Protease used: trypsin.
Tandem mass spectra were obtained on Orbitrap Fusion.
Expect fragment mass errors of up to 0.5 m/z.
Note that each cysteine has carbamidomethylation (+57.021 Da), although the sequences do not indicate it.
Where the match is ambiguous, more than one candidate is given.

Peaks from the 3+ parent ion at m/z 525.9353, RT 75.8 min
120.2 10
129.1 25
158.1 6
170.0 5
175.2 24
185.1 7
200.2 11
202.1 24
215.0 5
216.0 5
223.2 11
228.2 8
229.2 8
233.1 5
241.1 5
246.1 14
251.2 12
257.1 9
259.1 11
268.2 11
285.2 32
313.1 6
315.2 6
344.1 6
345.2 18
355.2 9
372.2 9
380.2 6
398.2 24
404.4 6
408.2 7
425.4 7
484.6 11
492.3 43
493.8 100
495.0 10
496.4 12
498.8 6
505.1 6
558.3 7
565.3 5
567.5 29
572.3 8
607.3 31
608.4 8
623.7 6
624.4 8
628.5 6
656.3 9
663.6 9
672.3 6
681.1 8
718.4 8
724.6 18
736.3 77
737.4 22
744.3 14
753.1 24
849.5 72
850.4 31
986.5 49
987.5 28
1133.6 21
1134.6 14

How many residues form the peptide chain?
Peptide length = 14 residues.

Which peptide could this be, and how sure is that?
1) AGSNLFHIEDFVAR: 0.99

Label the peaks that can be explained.
y8^2: 493.8
y6: 736.3
y7: 849.5
y8: 986.5
y4: 492.3
y5: 607.3
y7+i: 850.4
y9^2: 567.5
y8+i: 987.5
b2: 129.1
y1: 175.2
y13^2: 753.1
y6+i: 737.4
y9: 1133.6
y12^2: 724.6
y3: 345.2
y2: 246.1
y9+i: 1134.6
imm F: 120.2
b7-H2O^2: 355.2
y6-H2O: 718.4
b6-H2O: 572.3
y2-H2O: 228.2
y5+i: 608.4
y11^2: 681.1
y9-H2O^2: 558.3
y1-NH3: 158.1
y10^2: 623.7
b4-NH3: 313.1

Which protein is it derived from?
Ferritin BfrB (bfrB, A0R647), residues 149 to 162.

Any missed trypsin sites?
Missed sites: 0.

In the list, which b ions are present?
b2.

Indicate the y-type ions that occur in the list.
y1, y2, y3, y4, y5, y6, y7, y8, y9, y10, y11, y12 and y13.